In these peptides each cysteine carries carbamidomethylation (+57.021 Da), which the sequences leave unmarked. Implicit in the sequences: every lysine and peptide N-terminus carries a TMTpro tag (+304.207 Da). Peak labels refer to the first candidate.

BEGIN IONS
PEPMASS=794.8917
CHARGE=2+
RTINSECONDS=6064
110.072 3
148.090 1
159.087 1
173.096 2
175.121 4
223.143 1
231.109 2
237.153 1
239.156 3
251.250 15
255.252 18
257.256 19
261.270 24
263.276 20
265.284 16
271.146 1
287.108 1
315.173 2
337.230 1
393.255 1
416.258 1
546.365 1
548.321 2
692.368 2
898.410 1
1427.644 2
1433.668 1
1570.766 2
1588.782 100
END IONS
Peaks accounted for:
175.121	y1 +R
416.258	y3 +QL
692.368	y5 +FE
1588.782	p
Leading candidate: TCMAEFEQLR [90%]
Formula: C61[13C]7H110N16[15N]2O21S2; Error: -1.3 ppm; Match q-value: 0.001; From protein: Telomere length regulation protein TEL2 homolog (Telo2, A0A9J7GCU1); Residues: 589-598; Observed mass: 1587.769 Da; Residues whose order the peaks leave open: T1-E5, F6-E7, Q8-L9

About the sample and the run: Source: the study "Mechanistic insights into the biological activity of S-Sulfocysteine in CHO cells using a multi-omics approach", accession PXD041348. The origin of the sample is Cricetulus griseus. Peptides were produced with trypsin as the protease. What were the spectra measured on? timsTOF Pro.